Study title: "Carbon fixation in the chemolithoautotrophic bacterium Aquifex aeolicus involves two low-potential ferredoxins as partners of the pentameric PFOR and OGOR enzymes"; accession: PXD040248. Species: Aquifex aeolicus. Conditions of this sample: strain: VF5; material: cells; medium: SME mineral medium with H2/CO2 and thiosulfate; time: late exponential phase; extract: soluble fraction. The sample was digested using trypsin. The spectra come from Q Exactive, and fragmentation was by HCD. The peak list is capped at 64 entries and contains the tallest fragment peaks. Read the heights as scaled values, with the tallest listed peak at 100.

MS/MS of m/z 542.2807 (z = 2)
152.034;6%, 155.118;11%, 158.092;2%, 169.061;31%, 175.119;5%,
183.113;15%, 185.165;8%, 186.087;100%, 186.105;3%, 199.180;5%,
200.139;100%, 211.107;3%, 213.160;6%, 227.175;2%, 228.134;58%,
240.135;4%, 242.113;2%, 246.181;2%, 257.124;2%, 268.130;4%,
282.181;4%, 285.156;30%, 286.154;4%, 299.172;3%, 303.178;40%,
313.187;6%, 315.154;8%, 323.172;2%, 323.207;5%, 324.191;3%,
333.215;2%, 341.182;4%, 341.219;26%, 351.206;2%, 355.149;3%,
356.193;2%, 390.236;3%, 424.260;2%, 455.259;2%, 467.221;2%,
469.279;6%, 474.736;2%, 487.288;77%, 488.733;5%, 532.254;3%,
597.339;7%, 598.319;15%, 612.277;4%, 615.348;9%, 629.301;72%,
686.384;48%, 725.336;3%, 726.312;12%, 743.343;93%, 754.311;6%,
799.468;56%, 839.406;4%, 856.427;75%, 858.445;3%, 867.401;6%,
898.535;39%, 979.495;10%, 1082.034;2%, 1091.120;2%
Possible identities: {"NLINPNDQR": 0.99}
Modifications: none
Calculated monoisotopic mass: 1082.5469 Da
Mass error: -0.0 ppm
Intensity explained: 48%
Backbone bonds with an ion: 5 of 8
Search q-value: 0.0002
Order not fixed by the main ion series: N1-L2, P5-D7
Marked peaks: y1 (175.119); y2 (303.178); y5 (629.301); y5++ (315.154); y6 (743.343); y7 (856.427); b2 (228.134); b3 (341.219); b4 (455.259); y1-NH3 (158.092); y2-NH3 (286.154); y5-NH3 (612.277); y6-H2O (725.336); y6-NH3 (726.312); y7-NH3 (839.406); b2-NH3 (211.107); b3-H2O (323.207); b3-NH3 (324.191); a2 (200.139); int(LI-CO) (199.180); int(LI) (227.175)
Probable second peptide in the scan: GQVLAQPGSVK, charge 2, m/z 542.31; its peaks: b2 (186.087); y2 (246.181); b3 (285.156); y3 (333.215); y4 (390.236); b5 (469.279); y5 (487.288); b6 (597.339); y6 (615.348); y7 (686.384); y8 (799.468); y9 (898.535)